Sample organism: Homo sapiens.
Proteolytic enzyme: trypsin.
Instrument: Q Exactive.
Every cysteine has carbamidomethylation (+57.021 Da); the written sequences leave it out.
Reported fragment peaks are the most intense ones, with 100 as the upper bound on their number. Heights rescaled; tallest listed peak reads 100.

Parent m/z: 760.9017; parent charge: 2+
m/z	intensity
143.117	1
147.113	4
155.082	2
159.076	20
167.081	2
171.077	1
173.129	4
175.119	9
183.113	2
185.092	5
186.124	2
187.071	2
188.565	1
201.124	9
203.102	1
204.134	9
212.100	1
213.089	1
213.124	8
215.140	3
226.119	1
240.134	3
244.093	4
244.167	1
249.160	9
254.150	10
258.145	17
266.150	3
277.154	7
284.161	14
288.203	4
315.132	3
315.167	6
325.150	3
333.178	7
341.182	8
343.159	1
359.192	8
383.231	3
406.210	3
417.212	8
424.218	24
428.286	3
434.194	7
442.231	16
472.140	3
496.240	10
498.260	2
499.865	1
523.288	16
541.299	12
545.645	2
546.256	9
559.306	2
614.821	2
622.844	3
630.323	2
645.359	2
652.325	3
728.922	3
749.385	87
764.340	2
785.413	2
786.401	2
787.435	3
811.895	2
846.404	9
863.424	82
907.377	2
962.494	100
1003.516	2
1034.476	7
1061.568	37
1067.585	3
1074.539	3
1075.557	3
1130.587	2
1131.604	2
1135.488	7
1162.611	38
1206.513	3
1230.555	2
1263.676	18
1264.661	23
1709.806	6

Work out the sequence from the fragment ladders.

The neutral mass calculated from the precursor m/z 760.9017 and charge 2+ is 1519.789 Da.

Start at 19.018 (water plus a proton) and follow the y series from the C-terminus:
y1 147.113: +128.095 = K
y2 204.134: +57.021 = G
y3 333.178: +129.044 = E
y4 496.240: +163.062 = Y
y? 652.325: +156.085 = a gap that may be R, or G + V (this step gives no order)
y? 749.385: +97.060 = P
y? 863.424: +114.039 = N
y? 962.494: +99.070 = V
y? 1061.568: +99.074 = V
y? 1162.611: +101.043 = T
What is left from the last y ion to MH+: 358.19 = a gap (residues unknown)

The b ions, taken from the N-terminus, build up from a proton (1.007):
b2 159.076: +158.069 = a gap that may be A + S, or G + T (this step gives no order)
b3 258.145: +99.069 = V
b4 359.192: +101.047 = T
b6 559.306: +200.114 = a gap that may be L/I + S, or T + V (this step gives no order)

These singly charged ions give only part of the sequence: (158.069 Da)VTTVVNP(156.085 Da)YEGK.

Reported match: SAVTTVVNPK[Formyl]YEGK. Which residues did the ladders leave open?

158.069: SA, 158.069 by calculation
156.085: K[Formyl], 156.090 by calculation
The peptide's calculated mass is 1519.788 Da.

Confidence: 90%
Peak assignments:
147.113  y1
159.076  b2
173.129  int. VT-28
183.113  int. VT-18
185.092  int. TT-18
186.124  y2-18
187.071  int. EG
201.124  int. VT
203.102  int. TT
204.134  y2
240.134  b3-18
254.150  int. PK[Formyl]
258.145  b3
315.167  y3-18
333.178  y3
341.182  b4-18
359.192  b4
417.212  int. PK[Formyl]Y
442.231  b5-18
496.240  y4
541.299  b6-18
546.256  int. PK[Formyl]YE
559.306  b6
652.325  y5
749.385  y6
846.404  y7-17
863.424  y7
962.494  y8
1061.568  y9
1162.611  y10